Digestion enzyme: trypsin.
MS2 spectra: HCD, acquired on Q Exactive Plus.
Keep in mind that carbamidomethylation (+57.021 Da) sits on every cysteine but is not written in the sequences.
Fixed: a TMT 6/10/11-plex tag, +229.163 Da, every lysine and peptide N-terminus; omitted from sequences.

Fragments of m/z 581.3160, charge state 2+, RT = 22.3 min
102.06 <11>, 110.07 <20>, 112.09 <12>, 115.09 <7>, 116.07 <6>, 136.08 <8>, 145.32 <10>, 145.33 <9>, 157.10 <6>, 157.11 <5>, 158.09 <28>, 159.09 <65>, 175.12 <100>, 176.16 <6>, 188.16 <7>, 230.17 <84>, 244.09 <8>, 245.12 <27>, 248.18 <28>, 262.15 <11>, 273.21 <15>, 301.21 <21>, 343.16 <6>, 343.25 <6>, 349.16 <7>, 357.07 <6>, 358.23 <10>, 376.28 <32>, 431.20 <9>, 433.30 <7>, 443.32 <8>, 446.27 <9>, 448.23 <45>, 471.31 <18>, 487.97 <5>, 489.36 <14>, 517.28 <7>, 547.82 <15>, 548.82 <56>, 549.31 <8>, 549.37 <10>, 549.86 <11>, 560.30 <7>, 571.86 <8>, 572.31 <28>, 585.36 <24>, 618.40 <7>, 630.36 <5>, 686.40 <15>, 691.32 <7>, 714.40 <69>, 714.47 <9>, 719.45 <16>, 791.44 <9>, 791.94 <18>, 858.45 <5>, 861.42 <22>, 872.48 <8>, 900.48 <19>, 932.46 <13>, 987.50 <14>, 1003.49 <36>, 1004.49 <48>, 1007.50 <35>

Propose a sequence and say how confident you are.
AGINEWSR [very high, 99%]

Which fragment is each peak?
102.06 = imm(E), 112.09 = imm(R-NH3), 157.11 = y1-H2O, 158.09 = y1-NH3, 159.09 = imm(W), 175.12 = y1, 230.17 = cleaved tag, 244.09 = internal NE, 245.12 = y2-NH3, 262.15 = y2, 273.21 = a1, 301.21 = b1, 358.23 = b2, 431.20 = y3-NH3, 443.32 = a3, 448.23 = y3, 471.31 = b3, 572.31 = precursor-H2O++, 585.36 = b4, 686.40 = a5, 691.32 = y5, 714.40 = b5, 861.42 = y7, 872.48 = a6, 900.48 = b6

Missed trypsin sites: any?
Zero.